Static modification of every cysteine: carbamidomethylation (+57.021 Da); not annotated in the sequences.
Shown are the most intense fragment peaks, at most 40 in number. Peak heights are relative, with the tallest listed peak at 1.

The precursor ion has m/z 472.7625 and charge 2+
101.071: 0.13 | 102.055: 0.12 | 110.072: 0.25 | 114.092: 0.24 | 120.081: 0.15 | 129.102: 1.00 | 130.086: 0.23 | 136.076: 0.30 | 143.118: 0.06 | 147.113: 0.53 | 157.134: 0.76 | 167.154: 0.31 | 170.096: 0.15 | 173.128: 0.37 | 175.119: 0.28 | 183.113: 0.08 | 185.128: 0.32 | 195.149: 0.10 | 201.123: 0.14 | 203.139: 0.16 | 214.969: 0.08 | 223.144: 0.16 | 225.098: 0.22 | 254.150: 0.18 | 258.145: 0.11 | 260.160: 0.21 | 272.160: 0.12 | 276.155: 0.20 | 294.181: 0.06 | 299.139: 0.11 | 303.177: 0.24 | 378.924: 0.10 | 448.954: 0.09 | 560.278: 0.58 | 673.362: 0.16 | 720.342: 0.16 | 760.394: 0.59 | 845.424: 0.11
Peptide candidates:
  IASISNSPR	0.99
Error: +1.9 ppm
Neutral mass: 943.510 Da
Residues the ladder does not order: I1-A2, S5-P8
Ions assigned:
101.071: 0.13 <?> | 102.055: 0.12 <?> | 110.072: 0.25 <?> | 114.092: 0.24 <?> | 120.081: 0.15 <?> | 129.102: 1.00 <?> | 130.086: 0.23 <?> | 136.076: 0.30 <?> | 143.118: 0.06 <?> | 147.113: 0.53 <?> | 157.134: 0.76 <a2> | 167.154: 0.31 <?> | 170.096: 0.15 <?> | 173.128: 0.37 <?> | 175.119: 0.28 <y1> | 183.113: 0.08 <?> | 185.128: 0.32 <b2> | 195.149: 0.10 <?> | 201.123: 0.14 <?> | 203.139: 0.16 <?> | 214.969: 0.08 <?> | 223.144: 0.16 <?> | 225.098: 0.22 <?> | 254.150: 0.18 <b3-18> | 258.145: 0.11 <?> | 260.160: 0.21 <?> | 272.160: 0.12 <b3> | 276.155: 0.20 <?> | 294.181: 0.06 <?> | 299.139: 0.11 <?> | 303.177: 0.24 <?> | 378.924: 0.10 <?> | 448.954: 0.09 <?> | 560.278: 0.58 <y5> | 673.362: 0.16 <?> | 720.342: 0.16 <?> | 760.394: 0.59 <y7> | 845.424: 0.11 <?>

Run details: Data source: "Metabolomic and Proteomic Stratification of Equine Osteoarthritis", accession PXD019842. Organism of origin: Equus caballus. Peptides were generated by digestion with trypsin. MS instrument: Q Exactive.